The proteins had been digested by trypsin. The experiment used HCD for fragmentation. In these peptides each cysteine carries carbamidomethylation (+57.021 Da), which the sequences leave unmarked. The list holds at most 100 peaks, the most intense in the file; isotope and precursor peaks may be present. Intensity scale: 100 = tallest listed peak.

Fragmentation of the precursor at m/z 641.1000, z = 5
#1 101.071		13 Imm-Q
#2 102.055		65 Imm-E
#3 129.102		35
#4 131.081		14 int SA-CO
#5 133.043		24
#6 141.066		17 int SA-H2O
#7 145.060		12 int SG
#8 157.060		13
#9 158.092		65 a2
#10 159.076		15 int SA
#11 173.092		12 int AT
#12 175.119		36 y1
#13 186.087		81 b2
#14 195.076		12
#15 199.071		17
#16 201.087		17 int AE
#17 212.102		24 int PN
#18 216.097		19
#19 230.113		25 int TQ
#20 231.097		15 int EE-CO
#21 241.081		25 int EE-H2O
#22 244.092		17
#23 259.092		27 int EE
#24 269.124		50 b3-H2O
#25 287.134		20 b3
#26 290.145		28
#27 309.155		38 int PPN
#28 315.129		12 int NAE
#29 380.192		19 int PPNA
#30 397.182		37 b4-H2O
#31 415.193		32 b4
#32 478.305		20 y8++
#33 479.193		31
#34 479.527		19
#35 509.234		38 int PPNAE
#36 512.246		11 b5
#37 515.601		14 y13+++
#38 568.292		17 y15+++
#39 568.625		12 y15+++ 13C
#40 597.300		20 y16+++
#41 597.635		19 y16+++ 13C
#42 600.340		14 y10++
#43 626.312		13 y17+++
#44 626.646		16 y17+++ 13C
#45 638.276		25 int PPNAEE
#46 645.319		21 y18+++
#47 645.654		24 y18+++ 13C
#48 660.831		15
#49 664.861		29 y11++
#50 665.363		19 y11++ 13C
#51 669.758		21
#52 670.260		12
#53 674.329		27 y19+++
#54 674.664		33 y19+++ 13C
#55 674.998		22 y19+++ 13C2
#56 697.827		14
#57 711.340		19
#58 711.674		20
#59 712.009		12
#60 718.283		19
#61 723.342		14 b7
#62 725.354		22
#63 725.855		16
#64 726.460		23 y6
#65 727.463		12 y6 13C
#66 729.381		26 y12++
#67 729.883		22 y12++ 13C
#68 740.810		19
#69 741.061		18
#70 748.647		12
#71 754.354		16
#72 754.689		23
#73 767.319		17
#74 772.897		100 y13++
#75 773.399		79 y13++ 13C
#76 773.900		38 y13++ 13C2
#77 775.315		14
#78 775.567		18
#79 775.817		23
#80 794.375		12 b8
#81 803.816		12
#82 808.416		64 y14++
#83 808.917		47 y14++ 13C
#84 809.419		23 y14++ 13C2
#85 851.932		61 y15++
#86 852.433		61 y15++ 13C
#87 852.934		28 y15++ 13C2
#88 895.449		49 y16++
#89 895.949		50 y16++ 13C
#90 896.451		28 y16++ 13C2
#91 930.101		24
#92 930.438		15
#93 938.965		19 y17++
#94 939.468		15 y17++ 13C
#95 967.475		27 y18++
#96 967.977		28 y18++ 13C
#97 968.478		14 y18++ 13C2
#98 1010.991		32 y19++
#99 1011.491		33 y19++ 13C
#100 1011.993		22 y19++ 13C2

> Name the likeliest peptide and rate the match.
#1 NATQPPNAEEESGSSSASEEEDTKPKPTKR, probability 99%

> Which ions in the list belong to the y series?
y1, y6, y8, y10, y11, y12, y13, y14, y15, y16, y17, y18 and y19.

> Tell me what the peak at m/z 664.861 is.
m/z 664.861 = y11++; the last 11 residues (EEDTKPKPTKR), charge 2+.